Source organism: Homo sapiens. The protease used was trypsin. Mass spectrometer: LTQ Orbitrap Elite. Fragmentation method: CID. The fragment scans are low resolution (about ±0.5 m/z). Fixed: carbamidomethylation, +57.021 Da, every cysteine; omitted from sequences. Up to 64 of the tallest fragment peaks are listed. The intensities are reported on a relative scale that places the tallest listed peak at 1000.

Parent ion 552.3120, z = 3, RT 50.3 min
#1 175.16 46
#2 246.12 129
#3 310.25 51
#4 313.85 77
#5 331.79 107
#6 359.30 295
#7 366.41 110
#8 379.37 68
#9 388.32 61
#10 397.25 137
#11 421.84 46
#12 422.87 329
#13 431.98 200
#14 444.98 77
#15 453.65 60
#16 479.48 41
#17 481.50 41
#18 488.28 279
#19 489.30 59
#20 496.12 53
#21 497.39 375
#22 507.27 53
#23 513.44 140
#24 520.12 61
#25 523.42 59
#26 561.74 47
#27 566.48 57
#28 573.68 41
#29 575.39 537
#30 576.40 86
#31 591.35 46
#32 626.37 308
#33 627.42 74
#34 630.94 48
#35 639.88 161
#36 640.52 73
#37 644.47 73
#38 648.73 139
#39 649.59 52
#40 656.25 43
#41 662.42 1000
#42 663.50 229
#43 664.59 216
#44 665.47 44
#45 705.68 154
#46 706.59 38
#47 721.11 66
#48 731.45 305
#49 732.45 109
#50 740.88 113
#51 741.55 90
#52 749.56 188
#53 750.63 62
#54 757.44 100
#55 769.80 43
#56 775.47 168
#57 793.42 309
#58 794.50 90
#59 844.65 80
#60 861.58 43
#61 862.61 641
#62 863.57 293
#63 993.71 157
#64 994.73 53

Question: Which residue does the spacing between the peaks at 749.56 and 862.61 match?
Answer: Gap of 113.05 observed, consistent with residue mass 113.08 for leucine or isoleucine (L/I).

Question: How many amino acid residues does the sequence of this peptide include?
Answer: Length: 16 residues.

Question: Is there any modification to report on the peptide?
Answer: No modifications to list.

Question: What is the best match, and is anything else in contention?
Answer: VPLPLAASLMSSELAR
Match probability: 99%

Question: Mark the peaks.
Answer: 175.16 y1, 246.12 y2, 310.25 b3, 331.79 y6²⁺ or b7²⁺, 359.30 y3, 366.41 b8-H2O²⁺, 379.37 a4, 397.25 y7²⁺, 422.87 b9-H2O²⁺, 431.98 b9²⁺, 497.39 y9²⁺ or b10²⁺, 575.39 y5, 576.40 y5 13C, 591.35 b6, 639.88 b13-H2O²⁺, 648.73 b13²⁺, 662.42 y6, 663.50 y6 13C, 705.68 b14²⁺, 740.88 b15²⁺, 749.56 b8, 750.63 b8 13C, 775.47 y7-H2O, 793.42 y7, 794.50 y7 13C, 862.61 b9, 863.57 b9 13C, 993.71 b10 or y9

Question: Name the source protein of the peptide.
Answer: Forkhead box protein M1 (FOXM1, Q08050), residues 397 to 412.

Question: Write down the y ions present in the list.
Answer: y1, y2, y3, y5, y6 and y7.

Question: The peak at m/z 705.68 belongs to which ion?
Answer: The peak at m/z 705.68 comes from b14²⁺, that is, the first 14 residues (VPLPLAASLMSSEL), charge 2+.